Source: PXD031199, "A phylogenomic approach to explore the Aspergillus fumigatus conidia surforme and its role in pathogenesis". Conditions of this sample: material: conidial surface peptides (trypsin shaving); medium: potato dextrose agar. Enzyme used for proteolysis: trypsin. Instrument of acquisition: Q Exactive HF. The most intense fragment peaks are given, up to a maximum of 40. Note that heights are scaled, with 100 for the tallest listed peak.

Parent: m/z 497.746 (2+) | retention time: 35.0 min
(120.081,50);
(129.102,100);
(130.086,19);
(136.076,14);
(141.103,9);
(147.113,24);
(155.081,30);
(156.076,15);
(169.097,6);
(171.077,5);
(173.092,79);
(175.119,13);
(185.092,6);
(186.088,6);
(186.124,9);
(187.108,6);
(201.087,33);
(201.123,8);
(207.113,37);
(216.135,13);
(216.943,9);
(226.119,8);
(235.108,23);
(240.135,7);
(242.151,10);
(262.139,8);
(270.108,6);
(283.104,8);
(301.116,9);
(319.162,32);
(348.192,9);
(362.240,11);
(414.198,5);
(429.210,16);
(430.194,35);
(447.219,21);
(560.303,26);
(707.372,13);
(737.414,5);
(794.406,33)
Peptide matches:
1. AESFLQGDK (high)
Modifications: none | Molecular formula: C43H67N11O16 | Calculated mass: 993.4767 Da | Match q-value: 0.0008 | Source protein: Uncharacterized protein (NFIA_009190, A1D1E7) | Protein positions: 55-63 | Neutral mass: 993.477 Da | Cleavage: one end was not made by the enzyme | Order not shown by the fragments: A1-E2
Fragment ions: 147.113 [y_1]; 262.139 [y_2]; 319.162 [y_3]; 447.219 [y_4]; 560.303 [y_5]; 707.372 [y_6]; 794.406 [y_7]; 201.087 [b_2]; 129.102 [y_1-H2O]; 130.086 [y_1-NH3]; 429.210 [y_4-H2O]; 430.194 [y_4-NH3]; 270.108 [b_3-H2O]; 173.092 [a_2]; 186.088 [QG internal]; 207.113 [SF-CO internal]; 235.108 [SF internal]; 242.151 [LQ internal]; 301.116 [QGD internal]; 348.192 [SFL internal]; 414.198 [LQGD internal]; 120.081 [immonium F]